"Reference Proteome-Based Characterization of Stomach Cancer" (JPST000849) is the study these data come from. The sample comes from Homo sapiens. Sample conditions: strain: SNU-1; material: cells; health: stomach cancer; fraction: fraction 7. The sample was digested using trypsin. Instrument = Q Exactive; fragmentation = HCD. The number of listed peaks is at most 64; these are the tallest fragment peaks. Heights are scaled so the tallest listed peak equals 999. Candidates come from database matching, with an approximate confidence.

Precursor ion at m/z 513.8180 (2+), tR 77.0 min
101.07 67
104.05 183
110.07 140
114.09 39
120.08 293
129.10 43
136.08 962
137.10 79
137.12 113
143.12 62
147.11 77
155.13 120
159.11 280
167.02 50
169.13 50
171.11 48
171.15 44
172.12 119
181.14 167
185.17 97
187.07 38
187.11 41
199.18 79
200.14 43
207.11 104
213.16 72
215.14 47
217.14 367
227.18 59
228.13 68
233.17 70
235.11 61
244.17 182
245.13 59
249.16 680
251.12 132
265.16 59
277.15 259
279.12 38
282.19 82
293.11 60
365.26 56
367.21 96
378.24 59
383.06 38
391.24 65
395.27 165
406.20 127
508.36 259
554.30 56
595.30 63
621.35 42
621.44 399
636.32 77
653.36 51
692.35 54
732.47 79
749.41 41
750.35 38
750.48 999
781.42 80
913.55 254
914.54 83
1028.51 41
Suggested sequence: LYELIITR[+6.0201]
Confidence: very high
PTMs: a heavy SILAC label on R8; Formula: C42[13C]6H81N11O13; Error: -0.2 ppm; Explained intensity: 54%; Neutral mass: 1025.621 Da; Residues the ladder does not order: none
Peak labels: 136.08 [imm Y]; 181.14 [y1]; 199.18 [int(LI-CO)]; 215.14 [int(IT)]; 227.18 [int(LI)]; 249.16 [a2]; 265.16 [y2-NH3]; 277.15 [b2]; 282.19 [y2]; 293.11 [int(YE)]; 378.24 [y3-NH3]; 395.27 [y3]; 406.20 [b3]; 508.36 [y4]; 621.44 [y5]; 732.47 [y6-H2O]; 750.48 [y6]; 913.55 [y7]